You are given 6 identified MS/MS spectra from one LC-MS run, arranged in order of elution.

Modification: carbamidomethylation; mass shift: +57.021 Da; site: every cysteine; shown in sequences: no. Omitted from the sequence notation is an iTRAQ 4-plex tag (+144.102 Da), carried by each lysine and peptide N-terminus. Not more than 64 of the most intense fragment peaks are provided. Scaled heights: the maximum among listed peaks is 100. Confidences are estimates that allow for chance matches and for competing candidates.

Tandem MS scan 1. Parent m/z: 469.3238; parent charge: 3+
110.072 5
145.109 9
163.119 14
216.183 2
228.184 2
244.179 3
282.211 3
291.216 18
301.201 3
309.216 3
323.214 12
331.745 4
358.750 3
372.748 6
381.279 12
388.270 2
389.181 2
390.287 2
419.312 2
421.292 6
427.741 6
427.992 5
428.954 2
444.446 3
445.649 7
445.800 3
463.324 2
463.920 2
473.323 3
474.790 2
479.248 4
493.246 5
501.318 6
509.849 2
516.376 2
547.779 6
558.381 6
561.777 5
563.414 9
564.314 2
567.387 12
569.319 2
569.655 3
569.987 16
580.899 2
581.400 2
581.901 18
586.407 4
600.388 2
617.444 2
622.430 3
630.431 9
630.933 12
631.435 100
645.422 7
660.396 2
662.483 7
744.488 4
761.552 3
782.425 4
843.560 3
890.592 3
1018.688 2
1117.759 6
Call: VKEVVKK
Assignment confidence: very high
Peak identities: [(145.109, "cleaved tag"), (216.183, "a(1)"), (244.179, "b(1)"), (282.211, "y(2)++"), (291.216, "y(1)"), (323.214, "b(3)++"), (331.745, "y(3)++"), (372.748, "b(4)++"), (381.279, "y(4)++"), (388.270, "y(6)+++"), (445.800, "y(5)++"), (463.324, "prec-H2O+++"), (501.318, "int(KEV)"), (516.376, "b(2)"), (558.381, "b(6)++"), (563.414, "y(2)"), (581.901, "y(6)++"), (600.388, "int(KEVV)"), (645.422, "b(3)"), (662.483, "y(3)"), (744.488, "b(4)"), (761.552, "y(4)"), (843.560, "b(5)"), (890.592, "y(5)")]

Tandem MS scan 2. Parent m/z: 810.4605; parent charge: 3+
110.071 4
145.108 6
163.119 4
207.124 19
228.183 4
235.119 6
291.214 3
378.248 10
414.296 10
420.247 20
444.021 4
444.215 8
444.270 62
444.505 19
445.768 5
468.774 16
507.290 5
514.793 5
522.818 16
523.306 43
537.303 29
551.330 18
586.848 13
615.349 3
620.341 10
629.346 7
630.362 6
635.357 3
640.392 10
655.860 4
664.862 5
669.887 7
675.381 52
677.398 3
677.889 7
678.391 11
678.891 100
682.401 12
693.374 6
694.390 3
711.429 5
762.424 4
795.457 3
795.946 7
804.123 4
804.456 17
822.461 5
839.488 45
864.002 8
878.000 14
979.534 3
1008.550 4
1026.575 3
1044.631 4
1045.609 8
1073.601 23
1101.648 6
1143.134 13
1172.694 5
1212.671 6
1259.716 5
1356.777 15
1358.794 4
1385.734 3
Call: LRPEAQPHPSAGPKPAESK
Assignment confidence: very high
Peak identities: [(110.071, "imm H"), (145.108, "cleaved tag"), (207.124, "int(PH-CO)"), (235.119, "int(PH)"), (291.214, "y(1)"), (378.248, "y(2)"), (414.296, "b(2)"), (420.247, "b(6)++"), (468.774, "b(7)++"), (507.290, "y(3)"), (522.818, "y(7)++"), (537.303, "b(8)++"), (551.330, "y(8)++"), (586.848, "y(9)++"), (620.341, "b(10)-H2O++"), (629.346, "b(10)++"), (630.362, "y(10)++"), (640.392, "b(4)"), (655.860, "b(11)-H2O++"), (664.862, "b(11)++"), (669.887, "y(11)-H2O++"), (675.381, "y(5)"), (678.891, "y(11)++"), (682.401, "int(PSAGPK)"), (693.374, "b(12)++"), (711.429, "b(5)"), (795.946, "y(13)++"), (804.456, "prec-H2O+++"), (822.461, "b(6)-NH3"), (839.488, "b(6)"), (878.000, "b(14)++"), (1008.550, "y(17)++"), (1026.575, "b(17)++"), (1044.631, "y(7)"), (1045.609, "a(8)"), (1073.601, "b(8)"), (1101.648, "y(8)"), (1172.694, "y(9)"), (1259.716, "y(10)"), (1356.777, "y(11)"), (1385.734, "b(12)")]

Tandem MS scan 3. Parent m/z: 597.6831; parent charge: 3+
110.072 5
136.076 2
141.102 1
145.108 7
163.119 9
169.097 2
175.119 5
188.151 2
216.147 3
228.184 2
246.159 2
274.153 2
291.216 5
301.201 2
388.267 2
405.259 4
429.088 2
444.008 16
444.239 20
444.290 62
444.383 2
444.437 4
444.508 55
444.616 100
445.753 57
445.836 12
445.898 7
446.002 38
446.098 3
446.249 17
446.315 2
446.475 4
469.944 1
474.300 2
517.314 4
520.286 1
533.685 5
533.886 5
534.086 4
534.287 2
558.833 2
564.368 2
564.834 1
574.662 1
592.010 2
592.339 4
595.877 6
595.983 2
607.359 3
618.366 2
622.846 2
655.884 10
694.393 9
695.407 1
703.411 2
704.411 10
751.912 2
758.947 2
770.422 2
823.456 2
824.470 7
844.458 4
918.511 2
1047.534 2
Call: APAPPPKPETPEK
Assignment confidence: high
Peak identities: [(188.151, "a(1)"), (216.147, "b(1)"), (291.216, "y(1)"), (469.944, "y(10)+++"), (474.300, "b(7)++"), (517.314, "y(3)"), (558.833, "y(7)++"), (592.010, "prec-NH3+++"), (607.359, "y(8)++"), (618.366, "y(4)"), (655.884, "y(9)++"), (695.407, "y(10)-H2O++"), (704.411, "y(10)++"), (844.458, "y(6)")]

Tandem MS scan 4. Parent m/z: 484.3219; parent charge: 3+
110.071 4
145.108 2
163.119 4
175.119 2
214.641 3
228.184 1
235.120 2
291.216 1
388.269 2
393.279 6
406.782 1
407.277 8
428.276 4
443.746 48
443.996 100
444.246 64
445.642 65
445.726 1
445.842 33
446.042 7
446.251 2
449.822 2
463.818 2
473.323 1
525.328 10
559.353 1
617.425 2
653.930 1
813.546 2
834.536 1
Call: SLKPVLPHK
Assignment confidence: high
Peak identities: [(110.071, "imm H"), (214.641, "y(2)++"), (291.216, "y(1)"), (407.277, "b(5)++"), (428.276, "y(2)"), (463.818, "b(6)++"), (525.328, "y(3)"), (617.425, "b(3)"), (813.546, "b(5)"), (834.536, "y(6)")]

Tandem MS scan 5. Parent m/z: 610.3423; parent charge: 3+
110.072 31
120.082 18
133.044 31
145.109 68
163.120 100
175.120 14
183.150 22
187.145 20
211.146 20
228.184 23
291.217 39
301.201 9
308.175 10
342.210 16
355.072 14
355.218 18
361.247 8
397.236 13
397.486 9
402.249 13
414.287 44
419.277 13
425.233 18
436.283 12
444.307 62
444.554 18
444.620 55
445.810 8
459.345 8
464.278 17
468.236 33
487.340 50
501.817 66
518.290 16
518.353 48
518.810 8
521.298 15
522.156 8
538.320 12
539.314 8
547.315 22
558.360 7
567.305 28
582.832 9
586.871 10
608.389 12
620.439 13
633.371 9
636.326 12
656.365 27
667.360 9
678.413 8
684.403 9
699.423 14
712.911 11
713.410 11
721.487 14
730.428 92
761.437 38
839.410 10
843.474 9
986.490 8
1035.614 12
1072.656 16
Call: YPLFEGQETGKK
Assignment confidence: high
Peak identities: [(120.082, "imm F"), (291.217, "y(1)"), (308.175, "b(1)"), (361.247, "y(4)++"), (582.832, "y(8)++"), (620.439, "y(3)"), (656.365, "y(9)++"), (712.911, "y(10)++"), (713.410, "y(10)++ M+1"), (721.487, "y(4)"), (761.437, "y(11)++"), (1035.614, "y(7)")]

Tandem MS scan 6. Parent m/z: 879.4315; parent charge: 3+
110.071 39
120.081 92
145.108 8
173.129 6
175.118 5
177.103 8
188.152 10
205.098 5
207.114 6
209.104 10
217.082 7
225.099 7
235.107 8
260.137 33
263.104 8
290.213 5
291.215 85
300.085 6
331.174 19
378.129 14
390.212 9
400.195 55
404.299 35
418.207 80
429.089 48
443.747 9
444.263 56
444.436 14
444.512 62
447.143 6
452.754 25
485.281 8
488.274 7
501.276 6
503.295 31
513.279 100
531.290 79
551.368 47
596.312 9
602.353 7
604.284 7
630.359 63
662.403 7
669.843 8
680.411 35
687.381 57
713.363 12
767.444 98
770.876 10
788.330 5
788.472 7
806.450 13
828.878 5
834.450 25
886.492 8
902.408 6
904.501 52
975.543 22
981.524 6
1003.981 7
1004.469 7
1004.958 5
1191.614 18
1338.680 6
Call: DASIVGFFDDSFSEAHSEFLK
Assignment confidence: very high
Peak identities: [(110.071, "imm H"), (120.081, "imm F"), (177.103, "int(GF-CO)"), (205.098, "int(GF)"), (207.114, "int(SF-CO)"), (209.104, "int(AH)"), (217.082, "int(SE)"), (225.099, "int(HS)"), (235.107, "int(SF)"), (260.137, "b(1)"), (263.104, "int(FD)"), (291.215, "y(1)"), (331.174, "b(2)"), (378.129, "int(FDD)"), (390.212, "a(3)"), (400.195, "b(3)-H2O"), (404.299, "y(2)"), (418.207, "b(3)"), (443.747, "y(6)-H2O++"), (452.754, "y(6)++"), (488.274, "y(7)++"), (503.295, "a(4)"), (513.279, "b(4)-H2O"), (531.290, "b(4)"), (551.368, "y(3)"), (596.312, "y(9)++"), (630.359, "b(5)"), (662.403, "y(4)-H2O"), (669.843, "y(10)++"), (680.411, "y(4)"), (687.381, "b(6)"), (713.363, "y(11)++"), (767.444, "y(5)"), (770.876, "y(12)++"), (806.450, "a(7)"), (834.450, "b(7)"), (886.492, "y(6)-H2O"), (904.501, "y(6)"), (975.543, "y(7)"), (981.524, "b(8)"), (1191.614, "y(9)"), (1338.680, "y(10)")]

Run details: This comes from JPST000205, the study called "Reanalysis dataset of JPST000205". The sample was sourced from Homo sapiens. Recorded for this sample: strain: HCT116; material: cells; health: colorectal cancer; itraq mix: metastatic clone (116, 117) vs non-metastatic parent clone (114, 115). The sample was digested using trypsin. These spectra were measured on LTQ Orbitrap Velos.